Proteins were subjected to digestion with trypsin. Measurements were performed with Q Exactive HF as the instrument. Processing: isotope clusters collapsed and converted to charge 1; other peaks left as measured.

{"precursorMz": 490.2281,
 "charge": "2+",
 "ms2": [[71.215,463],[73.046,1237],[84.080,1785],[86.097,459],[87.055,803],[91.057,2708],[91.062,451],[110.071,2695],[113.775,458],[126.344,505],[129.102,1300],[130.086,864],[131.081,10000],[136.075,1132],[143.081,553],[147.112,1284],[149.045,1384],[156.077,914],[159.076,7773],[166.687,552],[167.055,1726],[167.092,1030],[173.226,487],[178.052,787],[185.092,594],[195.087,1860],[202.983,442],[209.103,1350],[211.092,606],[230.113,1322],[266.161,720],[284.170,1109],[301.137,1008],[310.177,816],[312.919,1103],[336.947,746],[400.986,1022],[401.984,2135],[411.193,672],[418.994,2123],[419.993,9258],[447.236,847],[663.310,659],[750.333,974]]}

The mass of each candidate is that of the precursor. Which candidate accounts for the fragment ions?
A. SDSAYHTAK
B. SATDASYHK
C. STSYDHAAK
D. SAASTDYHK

D, SAASTDYHK. A count of matched b and y ions gives 1 for A, 5 for B, 1 for C and 8 for D.

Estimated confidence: very high, 99%
Peak assignments:
- y1, 147.112
- y2, 284.170
- y3, 447.236
- y5, 663.310
- y6, 750.333
- y7^2, 411.193
- b2, 159.076
- b3, 230.113
- y1-H2O, 129.102
- y1-NH3, 130.086
- y2-H2O, 266.161
- a2, 131.081
- int(AA), 143.081
- Imm-K-NH3, 84.080
- Imm-H, 110.071
- Imm-Y, 136.075